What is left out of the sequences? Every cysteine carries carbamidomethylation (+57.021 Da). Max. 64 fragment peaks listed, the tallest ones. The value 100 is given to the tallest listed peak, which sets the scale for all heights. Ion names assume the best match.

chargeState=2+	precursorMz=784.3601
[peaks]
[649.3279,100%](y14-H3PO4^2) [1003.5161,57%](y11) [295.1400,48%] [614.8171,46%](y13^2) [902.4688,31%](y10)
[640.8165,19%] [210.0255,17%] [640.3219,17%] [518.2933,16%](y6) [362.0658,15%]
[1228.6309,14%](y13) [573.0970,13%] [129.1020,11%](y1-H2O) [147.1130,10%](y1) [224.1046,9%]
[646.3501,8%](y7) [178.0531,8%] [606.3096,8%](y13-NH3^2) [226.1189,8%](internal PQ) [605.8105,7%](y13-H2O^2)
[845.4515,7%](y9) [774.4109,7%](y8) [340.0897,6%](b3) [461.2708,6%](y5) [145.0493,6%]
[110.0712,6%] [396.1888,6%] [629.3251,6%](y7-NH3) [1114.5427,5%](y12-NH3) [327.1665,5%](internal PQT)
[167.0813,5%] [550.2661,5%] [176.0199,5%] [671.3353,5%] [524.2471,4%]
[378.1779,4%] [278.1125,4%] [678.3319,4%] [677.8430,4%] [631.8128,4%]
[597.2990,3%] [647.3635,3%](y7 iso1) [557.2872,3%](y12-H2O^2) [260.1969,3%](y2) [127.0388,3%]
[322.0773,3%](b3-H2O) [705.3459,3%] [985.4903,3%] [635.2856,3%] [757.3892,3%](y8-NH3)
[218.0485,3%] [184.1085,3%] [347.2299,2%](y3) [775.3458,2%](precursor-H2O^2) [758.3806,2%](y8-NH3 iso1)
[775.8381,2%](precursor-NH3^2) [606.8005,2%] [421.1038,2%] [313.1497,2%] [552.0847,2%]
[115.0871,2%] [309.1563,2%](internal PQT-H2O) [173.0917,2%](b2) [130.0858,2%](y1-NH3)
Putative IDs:
#1 ATS[Phospho]PQTGAQQGGGSLK [98%]
Chemical formula: C60H103N20O27P | Error: +1.1 ppm | Residues the ladder does not order: A1-T2, P4-Q5

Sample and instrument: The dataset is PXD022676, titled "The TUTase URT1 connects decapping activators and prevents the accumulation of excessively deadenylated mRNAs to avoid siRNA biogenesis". The sample derives from Nicotiana tabacum. The study asks which decay factors associate with the Arabidopsis uridyltransferase URT1 through its M1 motif. Myc-tagged, catalytically inactive URT1 (D491/3A) and its M1-motif mutant were transiently expressed in Nicotiana benthamiana leaves. After formaldehyde crosslinking the co-purifying proteins were compared by anti-myc immunoprecipitation and LC-MS/MS. Conditions of this sample: material: leaves; treatment: formaldehyde crosslinking; extract: anti-myc immunoprecipitation. The instrument used was Q Exactive.